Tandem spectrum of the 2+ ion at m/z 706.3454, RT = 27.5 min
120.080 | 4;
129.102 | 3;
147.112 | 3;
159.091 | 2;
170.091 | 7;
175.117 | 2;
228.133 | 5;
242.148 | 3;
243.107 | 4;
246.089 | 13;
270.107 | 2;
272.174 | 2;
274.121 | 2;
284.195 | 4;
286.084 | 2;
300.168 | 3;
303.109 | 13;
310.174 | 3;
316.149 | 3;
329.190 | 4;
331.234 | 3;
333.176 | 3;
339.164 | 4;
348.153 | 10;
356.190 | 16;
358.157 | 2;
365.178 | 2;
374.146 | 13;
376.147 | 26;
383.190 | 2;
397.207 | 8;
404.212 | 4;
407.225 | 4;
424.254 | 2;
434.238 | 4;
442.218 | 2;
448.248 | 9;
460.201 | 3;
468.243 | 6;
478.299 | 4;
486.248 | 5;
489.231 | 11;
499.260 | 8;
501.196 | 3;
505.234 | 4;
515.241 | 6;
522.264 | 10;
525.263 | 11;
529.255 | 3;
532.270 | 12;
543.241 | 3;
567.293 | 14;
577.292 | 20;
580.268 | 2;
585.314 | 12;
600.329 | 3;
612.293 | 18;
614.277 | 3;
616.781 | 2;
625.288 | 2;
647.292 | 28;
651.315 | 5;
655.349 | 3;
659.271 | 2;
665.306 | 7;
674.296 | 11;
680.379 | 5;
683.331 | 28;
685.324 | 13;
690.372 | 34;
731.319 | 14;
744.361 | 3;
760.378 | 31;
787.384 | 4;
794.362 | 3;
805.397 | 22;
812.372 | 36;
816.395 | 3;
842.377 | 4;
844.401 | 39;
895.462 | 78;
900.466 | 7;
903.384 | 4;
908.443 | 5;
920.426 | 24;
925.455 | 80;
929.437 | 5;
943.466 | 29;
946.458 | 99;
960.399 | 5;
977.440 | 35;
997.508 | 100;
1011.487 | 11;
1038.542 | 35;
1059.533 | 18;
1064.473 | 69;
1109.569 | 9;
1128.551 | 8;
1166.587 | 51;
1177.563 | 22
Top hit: NMGAILEASGASYK
Match probability: 0.99
Formula: C60H98N16O21S
Monoisotopic mass: 1410.6813 Da
Mass error: -3.6 ppm
Explained intensity: 25%
Source protein: Uncharacterized protein (PPAR00522_LOCUS7895, A0A7S0YI07)
Measured neutral mass: 1410.676 Da
Ion assignments: 925.455 = y(9), 1166.587 = y(12), 812.372 = y(8), 1038.542 = y(10), 683.331 = y(7), 612.293 = y(6), 374.146 = b(4), 303.109 = b(3), 246.089 = b(2), 525.263 = y(5), 1109.569 = y(11), 397.207 = y(3), 468.243 = y(4), 794.362 = y(8)-H2O, 129.102 = y(1)-H2O, 310.174 = y(2), 242.148 = int. GAI, 147.112 = y(1), 286.084 = b(3)-NH3

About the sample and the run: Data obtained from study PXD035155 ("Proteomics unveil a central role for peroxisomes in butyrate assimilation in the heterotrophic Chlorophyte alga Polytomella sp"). Source species: Polytomella sp. SAG 198.80. Experimental condition: strain: SAG 198.80; material: cells; medium: HAP medium with acetate (1 gC/L); time: exponential growth phase. Proteolysis was carried out with trypsin. The mass spectrometer was Q Exactive HF.